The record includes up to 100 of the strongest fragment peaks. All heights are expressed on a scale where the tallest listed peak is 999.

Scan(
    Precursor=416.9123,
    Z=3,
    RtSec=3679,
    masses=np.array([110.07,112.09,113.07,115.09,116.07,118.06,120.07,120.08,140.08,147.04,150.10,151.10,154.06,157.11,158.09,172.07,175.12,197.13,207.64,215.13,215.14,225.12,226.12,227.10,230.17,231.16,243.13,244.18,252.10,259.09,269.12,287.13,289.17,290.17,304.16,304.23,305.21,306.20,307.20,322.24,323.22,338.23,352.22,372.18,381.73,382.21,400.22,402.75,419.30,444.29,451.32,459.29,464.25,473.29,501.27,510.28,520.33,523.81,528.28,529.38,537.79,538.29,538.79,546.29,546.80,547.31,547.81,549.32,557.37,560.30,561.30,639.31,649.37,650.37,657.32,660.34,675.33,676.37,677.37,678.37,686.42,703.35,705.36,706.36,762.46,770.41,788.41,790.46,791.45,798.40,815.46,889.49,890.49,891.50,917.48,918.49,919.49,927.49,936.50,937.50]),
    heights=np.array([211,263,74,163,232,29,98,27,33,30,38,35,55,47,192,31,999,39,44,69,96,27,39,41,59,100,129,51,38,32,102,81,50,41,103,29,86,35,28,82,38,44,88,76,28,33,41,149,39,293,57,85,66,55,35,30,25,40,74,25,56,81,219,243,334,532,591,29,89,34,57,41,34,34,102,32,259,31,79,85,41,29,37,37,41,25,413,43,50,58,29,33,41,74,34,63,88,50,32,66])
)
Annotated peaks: 175.12 is y1, 788.41 is y6, 112.09 is immonium R-NH3, 675.33 is y5, 546.29 is y4, 158.09 is y1-NH3, 304.16 is y2, 657.32 is y5-H2O, 231.16 is b1²⁺, 557.37 is b2-NH3, 352.22 is b3²⁺, 305.21 is cleaved tag, 287.13 is y2-NH3, 372.18 is IEE internal, 528.28 is y4-H2O, 473.29 is b5²⁺, 157.11 is y1-H2O, 686.42 is b3-NH3, 400.22 is y3-NH3, 815.46 is b4-NH3, 770.41 is y6-H2O
Proposed sequence: (tmtpro)-RIEELER
Conf.: tentative
Other contenders: (tmtpro)-RLEELER [doubtful]; (tmtpro)-RLEEIER [doubtful]
I/L variants: identical fragment masses.

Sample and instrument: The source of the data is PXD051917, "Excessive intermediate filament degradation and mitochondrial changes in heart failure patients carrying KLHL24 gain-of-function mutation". Source organism: Homo sapiens. Digestion protease: trypsin. Measured on Orbitrap Exploris 480 (HCD).